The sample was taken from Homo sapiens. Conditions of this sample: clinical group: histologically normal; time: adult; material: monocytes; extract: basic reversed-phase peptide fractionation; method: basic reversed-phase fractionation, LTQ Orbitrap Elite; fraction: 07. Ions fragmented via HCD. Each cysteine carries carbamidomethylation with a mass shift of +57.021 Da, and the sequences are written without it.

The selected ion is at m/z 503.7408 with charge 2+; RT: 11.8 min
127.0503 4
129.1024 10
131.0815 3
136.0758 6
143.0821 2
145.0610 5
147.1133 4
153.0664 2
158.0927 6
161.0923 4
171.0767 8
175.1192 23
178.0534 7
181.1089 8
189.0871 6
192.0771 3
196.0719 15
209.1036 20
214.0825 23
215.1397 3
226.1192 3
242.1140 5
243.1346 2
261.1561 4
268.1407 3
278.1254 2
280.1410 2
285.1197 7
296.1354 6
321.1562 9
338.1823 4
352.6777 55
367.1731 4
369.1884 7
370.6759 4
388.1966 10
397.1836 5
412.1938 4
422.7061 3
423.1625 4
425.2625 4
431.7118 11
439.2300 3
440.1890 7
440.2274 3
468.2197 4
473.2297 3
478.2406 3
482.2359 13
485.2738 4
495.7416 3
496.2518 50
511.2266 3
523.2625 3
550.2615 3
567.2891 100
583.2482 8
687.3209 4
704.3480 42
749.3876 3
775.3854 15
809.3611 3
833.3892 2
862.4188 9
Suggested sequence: (carb)-TSAHAGTYR
Conf.: very strong
Runners-up: none in contention
Mass error: +4.2 ppm; Share of listed intensity explained: 73%; Bonds covered: 8 of 8; Order taken from the database: none
Fragment ions:
127.0503 4 none
129.1024 10 none
131.0815 3 none
136.0758 6 imm Y
143.0821 2 none
145.0610 5 b_1
147.1133 4 none
153.0664 2 none
158.0927 6 y_1-NH3
161.0923 4 none
171.0767 8 none
175.1192 23 y_1
178.0534 7 none
181.1089 8 internal AH-CO
189.0871 6 none
192.0771 3 none
196.0719 15 none
209.1036 20 internal AH
214.0825 23 b_2-H2O
215.1397 3 none
226.1192 3 none
242.1140 5 none
243.1346 2 none
261.1561 4 none
268.1407 3 none
278.1254 2 internal SAH-H2O
280.1410 2 internal AHA
285.1197 7 b_3-H2O
296.1354 6 internal SAH
321.1562 9 y_2-NH3
338.1823 4 y_2
352.6777 55 y_6^2
367.1731 4 internal SAHA
369.1884 7 none
370.6759 4 none
388.1966 10 y_7^2
397.1836 5 none
412.1938 4 a_4
422.7061 3 y_8-H2O^2
423.1625 4 none
425.2625 4 none
431.7118 11 y_8^2
439.2300 3 y_3
440.1890 7 b_4
440.2274 3 none
468.2197 4 none
473.2297 3 none
478.2406 3 y_4-H2O
482.2359 13 none
485.2738 4 none
495.7416 3 none
496.2518 50 y_4
511.2266 3 b_5
523.2625 3 none
550.2615 3 y_5-NH3
567.2891 100 y_5
583.2482 8 none
687.3209 4 y_6-NH3
704.3480 42 y_6
749.3876 3 none
775.3854 15 y_7
809.3611 3 none
833.3892 2 none
862.4188 9 y_8